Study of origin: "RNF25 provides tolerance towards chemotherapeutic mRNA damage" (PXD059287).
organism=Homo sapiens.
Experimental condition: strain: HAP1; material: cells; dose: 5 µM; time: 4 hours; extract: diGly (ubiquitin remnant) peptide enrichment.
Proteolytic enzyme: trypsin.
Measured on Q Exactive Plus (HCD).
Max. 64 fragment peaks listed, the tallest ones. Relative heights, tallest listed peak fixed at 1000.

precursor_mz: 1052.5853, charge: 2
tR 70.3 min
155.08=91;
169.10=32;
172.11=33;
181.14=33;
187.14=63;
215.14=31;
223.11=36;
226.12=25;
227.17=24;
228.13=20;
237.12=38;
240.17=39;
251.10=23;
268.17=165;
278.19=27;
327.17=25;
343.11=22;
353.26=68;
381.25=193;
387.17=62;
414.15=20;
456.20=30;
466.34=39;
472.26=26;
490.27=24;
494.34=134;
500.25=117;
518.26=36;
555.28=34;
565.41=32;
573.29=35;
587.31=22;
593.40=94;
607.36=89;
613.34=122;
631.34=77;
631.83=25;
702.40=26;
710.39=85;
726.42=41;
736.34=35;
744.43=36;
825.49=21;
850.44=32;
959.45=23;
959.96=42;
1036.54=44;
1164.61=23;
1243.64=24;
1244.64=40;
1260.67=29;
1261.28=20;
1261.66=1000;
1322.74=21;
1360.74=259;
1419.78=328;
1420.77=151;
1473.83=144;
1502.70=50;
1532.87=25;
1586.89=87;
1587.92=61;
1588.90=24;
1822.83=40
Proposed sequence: SYPGLLIVPQSVQDNALQR[+6.0201] - very high
Mods: a heavy SILAC label on R19; Molecular formula: C87[13C]6H152N26O29; Calculated mass: 2103.1420 Da; Precursor mass error: +6.7 ppm; Share of listed intensity explained: 66%; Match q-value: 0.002; Taxon: Homo sapiens; Residues whose order the peaks leave open: S1-Y2, P3-L5, S11-V12, Q13-D14, N15-Q18
Peaks accounted for: 155.08 internal-PG; 181.14 y1; 223.11 a2; 226.12 internal-PQ; 227.17 internal-LL; 228.13 internal-VQ; 251.10 b2; 268.17 internal-PGL; 381.25 internal-PGLL; 387.17 b4-H2O; 490.27 a5; 494.34 internal-PGLLI; 500.25 b5-H2O; 518.26 b5; 593.40 internal-PGLLIV; 607.36 y5; 613.34 b6-H2O; 631.34 b6; 726.42 b7-H2O; 744.43 b7; 825.49 b8-H2O; 850.44 y7; 1036.54 y9; 1164.61 y10; 1243.64 y11-H2O; 1244.64 y11-NH3; 1261.66 y11; 1360.74 y12; 1473.83 y13; 1586.89 y14